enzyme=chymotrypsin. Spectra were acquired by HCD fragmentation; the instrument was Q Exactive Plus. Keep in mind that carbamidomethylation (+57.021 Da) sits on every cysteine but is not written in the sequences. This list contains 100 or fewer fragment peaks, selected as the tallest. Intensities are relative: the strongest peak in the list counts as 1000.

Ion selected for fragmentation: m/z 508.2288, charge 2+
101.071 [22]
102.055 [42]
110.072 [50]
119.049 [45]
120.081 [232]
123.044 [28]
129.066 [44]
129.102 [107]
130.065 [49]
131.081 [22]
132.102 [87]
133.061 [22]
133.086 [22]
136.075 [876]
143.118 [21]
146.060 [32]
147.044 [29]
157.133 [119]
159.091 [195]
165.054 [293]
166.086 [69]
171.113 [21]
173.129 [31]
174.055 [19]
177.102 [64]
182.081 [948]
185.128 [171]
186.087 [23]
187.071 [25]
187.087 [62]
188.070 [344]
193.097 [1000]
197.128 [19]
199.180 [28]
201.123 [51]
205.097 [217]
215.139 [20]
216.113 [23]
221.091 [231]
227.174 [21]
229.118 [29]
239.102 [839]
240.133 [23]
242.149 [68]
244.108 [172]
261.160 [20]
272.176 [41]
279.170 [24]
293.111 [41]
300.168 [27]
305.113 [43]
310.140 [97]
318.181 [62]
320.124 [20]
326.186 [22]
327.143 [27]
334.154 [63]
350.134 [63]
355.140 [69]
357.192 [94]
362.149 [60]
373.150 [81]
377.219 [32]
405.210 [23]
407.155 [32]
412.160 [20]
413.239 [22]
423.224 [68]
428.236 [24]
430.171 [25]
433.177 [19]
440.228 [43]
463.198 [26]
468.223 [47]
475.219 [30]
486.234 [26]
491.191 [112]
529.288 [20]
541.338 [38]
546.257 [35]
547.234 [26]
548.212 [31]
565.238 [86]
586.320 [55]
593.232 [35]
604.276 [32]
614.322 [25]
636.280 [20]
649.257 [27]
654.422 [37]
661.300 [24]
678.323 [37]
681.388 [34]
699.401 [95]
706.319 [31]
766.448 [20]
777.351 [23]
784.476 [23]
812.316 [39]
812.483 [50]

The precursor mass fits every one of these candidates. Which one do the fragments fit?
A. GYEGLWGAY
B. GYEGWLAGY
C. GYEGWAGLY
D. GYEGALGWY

Candidate B. Per candidate, the matched b and y ions number 6 for A, 10 for B, 6 for C and 4 for D.

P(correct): 99%
Assigned peaks:
int(AG-28) 101.071
immonium E 102.055
int(AG) 129.066
immonium Y 136.075
int(LA-28) 157.133
immonium W 159.091
y1 182.081
int(LA) 185.128
int(EG) 187.071
a2 193.097
int(GW-28) 216.113
b2 221.091
y2 239.102
int(LAG) 242.149
int(GW) 244.108
int(WL-28) 272.176
int(YE) 293.111
int(WL) 300.168
y3 310.140
b3 350.134
int(EGW-18) 355.140
int(GWL) 357.192
int(EGW) 373.150
y4-18 405.210
b4 407.155
y4 423.224
int(EGWL) 486.234
a5 565.238
b5 593.232
a6 678.323
b6 706.319
b7 777.351